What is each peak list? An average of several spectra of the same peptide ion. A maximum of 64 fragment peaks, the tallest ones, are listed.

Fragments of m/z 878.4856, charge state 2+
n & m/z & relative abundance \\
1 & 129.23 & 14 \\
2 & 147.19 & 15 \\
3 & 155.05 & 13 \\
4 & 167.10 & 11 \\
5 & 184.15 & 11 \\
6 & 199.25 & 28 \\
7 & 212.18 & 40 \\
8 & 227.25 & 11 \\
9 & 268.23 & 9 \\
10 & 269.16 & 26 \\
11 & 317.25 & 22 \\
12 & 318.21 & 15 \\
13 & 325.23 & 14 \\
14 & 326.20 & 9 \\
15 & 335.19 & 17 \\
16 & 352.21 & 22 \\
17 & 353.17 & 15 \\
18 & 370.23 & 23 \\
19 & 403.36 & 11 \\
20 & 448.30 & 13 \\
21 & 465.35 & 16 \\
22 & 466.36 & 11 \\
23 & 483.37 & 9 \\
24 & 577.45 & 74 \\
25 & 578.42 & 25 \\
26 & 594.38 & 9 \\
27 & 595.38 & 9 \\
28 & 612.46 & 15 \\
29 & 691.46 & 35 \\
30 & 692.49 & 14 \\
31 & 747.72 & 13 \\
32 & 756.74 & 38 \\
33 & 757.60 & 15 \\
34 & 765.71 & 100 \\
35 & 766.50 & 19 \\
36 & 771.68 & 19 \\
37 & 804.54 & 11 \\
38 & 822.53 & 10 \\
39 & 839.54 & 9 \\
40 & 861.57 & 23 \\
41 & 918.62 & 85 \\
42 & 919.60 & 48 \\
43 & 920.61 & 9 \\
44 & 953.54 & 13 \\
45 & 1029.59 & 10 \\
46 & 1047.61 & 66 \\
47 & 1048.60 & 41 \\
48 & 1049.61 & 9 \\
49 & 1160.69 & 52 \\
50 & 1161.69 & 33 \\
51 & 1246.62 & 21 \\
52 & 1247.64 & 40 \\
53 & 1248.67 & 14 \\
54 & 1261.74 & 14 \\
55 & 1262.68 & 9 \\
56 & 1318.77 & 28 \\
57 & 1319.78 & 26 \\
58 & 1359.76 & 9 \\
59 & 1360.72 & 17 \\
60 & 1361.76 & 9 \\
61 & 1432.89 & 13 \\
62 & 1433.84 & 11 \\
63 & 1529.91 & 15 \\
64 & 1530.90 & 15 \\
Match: ILPNGTLEGGINPYGIK
Assignment confidence: near certain
Elemental formula: C80H130N20O24; Calculated mass: 1754.9567 Da
Fragment assignments: y15^2 (765.71) | y9 (918.62) | y5 (577.45) | y10 (1047.61) | y11 (1160.69) | y9 isotope (919.60) | y10 isotope (1048.60) | y6 (691.46) | y11 isotope (1161.69) | a2 (199.25) | y13 (1318.77) | y13 isotope (1319.78) | y8 (861.57) | y3 (317.25) | y15 isotope (1530.90) | y15 (1529.91) | y1 (147.19) | y12 (1261.74) | y1-18 (129.23) | y14 (1432.89) | y7 (804.54) | y14 isotope (1433.84) | b2 (227.25) | y10-18 (1029.59) | y12 isotope (1262.68)

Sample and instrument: Sampled organism(s): Zea mays. For these spectra the fragmentation method was HCD. Fragment tolerance: 0.5 m/z.